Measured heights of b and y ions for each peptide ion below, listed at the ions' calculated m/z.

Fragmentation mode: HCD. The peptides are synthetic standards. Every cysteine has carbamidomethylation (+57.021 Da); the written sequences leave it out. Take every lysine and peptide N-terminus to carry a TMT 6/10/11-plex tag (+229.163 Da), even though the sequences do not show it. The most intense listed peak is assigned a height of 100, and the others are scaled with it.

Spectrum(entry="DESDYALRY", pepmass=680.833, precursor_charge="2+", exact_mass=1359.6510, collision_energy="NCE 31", ms2=[(182.081,2,"y1"),(338.182,3,"y2"),(345.197,11,"b1"),(451.266,2,"y3"),(474.240,9,"b2"),(522.303,18,"y4"),(561.272,4,"b3"),(590.296,27,"b8²⁺"),(676.299,100,"b4"),(685.367,75,"y5"),(800.394,2,"y6"),(839.362,32,"b5"),(887.426,12,"y7"),(910.399,50,"b6"),(1016.468,19,"y8"),(1023.483,16,"b7")])

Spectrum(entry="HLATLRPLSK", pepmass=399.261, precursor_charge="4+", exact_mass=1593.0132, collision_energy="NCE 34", ms2=[(184.118,14,"b1²⁺"),(240.660,10,"b2²⁺"),(276.179,4,"b3²⁺"),(307.866,2,"b6³⁺"),(326.703,1,"b4²⁺"),(337.226,4,"y4²⁺"),(367.229,100,"b1"),(376.276,6,"y1"),(415.276,4,"y5²⁺"),(463.308,13,"y2"),(471.819,16,"y6²⁺"),(480.313,14,"b2"),(522.342,76,"y7²⁺"),(551.350,2,"b3"),(557.861,69,"y8²⁺"),(576.392,3,"y3"),(614.403,8,"y9²⁺"),(652.398,1,"b4"),(673.445,22,"y4")])

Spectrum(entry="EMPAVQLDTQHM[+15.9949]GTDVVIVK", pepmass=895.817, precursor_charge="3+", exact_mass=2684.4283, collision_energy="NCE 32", ms2=[(359.213,80,"b1"),(376.276,100,"y1"),(475.344,60,"y2"),(490.253,40,"b2"),(588.428,80,"y3"),(658.343,40,"b4"),(672.381,40,"y10²⁺"),(687.497,60,"y4"),(740.377,60,"b11²⁺"),(757.412,40,"b5"),(786.565,40,"y5"),(813.895,40,"b12²⁺"),(885.470,40,"b6"),(901.592,20,"y6"),(950.443,20,"b15²⁺"),(1059.661,60,"y8"),(1113.581,40,"b8")])